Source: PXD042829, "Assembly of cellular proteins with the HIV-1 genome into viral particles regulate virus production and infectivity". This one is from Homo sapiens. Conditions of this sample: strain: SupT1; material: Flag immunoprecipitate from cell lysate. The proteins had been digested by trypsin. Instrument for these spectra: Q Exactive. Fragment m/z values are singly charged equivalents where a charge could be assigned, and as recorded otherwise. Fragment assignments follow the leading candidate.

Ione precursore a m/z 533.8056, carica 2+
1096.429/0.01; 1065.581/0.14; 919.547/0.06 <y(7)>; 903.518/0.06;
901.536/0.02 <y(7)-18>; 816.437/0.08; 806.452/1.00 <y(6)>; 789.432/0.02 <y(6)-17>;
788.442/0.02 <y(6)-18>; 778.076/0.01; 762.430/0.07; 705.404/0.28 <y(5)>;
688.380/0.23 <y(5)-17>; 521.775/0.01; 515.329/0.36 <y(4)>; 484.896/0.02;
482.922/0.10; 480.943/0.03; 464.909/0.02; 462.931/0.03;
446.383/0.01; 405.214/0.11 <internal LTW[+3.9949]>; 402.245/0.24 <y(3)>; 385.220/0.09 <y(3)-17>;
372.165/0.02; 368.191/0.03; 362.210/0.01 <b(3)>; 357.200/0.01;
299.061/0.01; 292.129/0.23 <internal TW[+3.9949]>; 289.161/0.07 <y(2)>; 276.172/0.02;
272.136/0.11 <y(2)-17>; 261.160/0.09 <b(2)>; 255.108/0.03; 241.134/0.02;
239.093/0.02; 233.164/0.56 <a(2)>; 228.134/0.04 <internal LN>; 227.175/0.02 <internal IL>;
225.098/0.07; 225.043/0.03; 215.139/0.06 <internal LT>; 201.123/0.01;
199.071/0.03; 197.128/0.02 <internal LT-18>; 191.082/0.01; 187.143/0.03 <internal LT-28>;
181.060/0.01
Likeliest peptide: FLTW[+3.9949]ILNR
Conf.: fairly high
Mods: oxidation to kynurenine on W4
Molecular formula: C51H79N13O12
Calculated monoisotopic mass: 1065.5971 Da
Precursor error: -0.4 ppm
Backbone bonds with an ion: 6 of 7
Source protein: Asparagine--tRNA ligase, cytoplasmic (NARS1, O43776)
Protein positions: 523-530
Residues the ladder does not order: N7-R8